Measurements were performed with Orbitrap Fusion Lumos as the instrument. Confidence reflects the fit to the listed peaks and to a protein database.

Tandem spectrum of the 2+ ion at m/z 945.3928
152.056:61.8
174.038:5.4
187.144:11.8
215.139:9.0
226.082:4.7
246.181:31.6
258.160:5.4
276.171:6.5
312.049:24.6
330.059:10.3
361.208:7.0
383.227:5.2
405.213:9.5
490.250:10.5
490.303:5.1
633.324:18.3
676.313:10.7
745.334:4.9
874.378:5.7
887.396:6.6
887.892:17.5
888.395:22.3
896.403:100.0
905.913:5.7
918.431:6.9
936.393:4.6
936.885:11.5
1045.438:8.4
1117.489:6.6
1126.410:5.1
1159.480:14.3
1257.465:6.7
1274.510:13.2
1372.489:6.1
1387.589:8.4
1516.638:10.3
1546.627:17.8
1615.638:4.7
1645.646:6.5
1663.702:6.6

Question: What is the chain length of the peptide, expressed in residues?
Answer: The peptide has 16 residues.

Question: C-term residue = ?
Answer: The residue is lysine (K).

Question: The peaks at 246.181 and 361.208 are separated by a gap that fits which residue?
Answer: Delta = 115.027; match: aspartate (D) (residue mass 115.027).

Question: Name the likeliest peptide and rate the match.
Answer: KFEIDNGNES[+79.9663]GEEDVK
Match confidence: confident

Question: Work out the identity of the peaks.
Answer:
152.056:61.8 ?
174.038:5.4 ?
187.144:11.8 ?
215.139:9.0 ?
226.082:4.7 ?
246.181:31.6 y2
258.160:5.4 b2-H2O
276.171:6.5 b2
312.049:24.6 ?
330.059:10.3 ?
361.208:7.0 y3
383.227:5.2 ?
405.213:9.5 b3
490.250:10.5 y4
490.303:5.1 ?
633.324:18.3 b5
676.313:10.7 y6
745.334:4.9 y7-H3PO4
874.378:5.7 y8-H3PO4
887.396:6.6 ?
887.892:17.5 ?
888.395:22.3 ?
896.403:100.0 precursor-H3PO4²⁺
905.913:5.7 ?
918.431:6.9 b8
936.393:4.6 precursor-H2O²⁺
936.885:11.5 precursor-NH3²⁺
1045.438:8.4 y10-H3PO4
1117.489:6.6 ?
1126.410:5.1 ?
1159.480:14.3 y11-H3PO4
1257.465:6.7 y11
1274.510:13.2 y12-H3PO4
1372.489:6.1 y12
1387.589:8.4 y13-H3PO4
1516.638:10.3 y14-H3PO4
1546.627:17.8 b14-H3PO4
1615.638:4.7 ?
1645.646:6.5 ?
1663.702:6.6 y15-H3PO4

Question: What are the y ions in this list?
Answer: y2, y3, y4, y6, y11 and y12.

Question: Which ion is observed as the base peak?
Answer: The signal at m/z 896.403 corresponds to precursor-H3PO4²⁺, namely the whole peptide after loss of phosphoric acid.

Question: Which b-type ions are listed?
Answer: b2, b3, b5 and b8.

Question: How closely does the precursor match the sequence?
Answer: From the calculated m/z, 945.3937, an error of -0.9 ppm follows.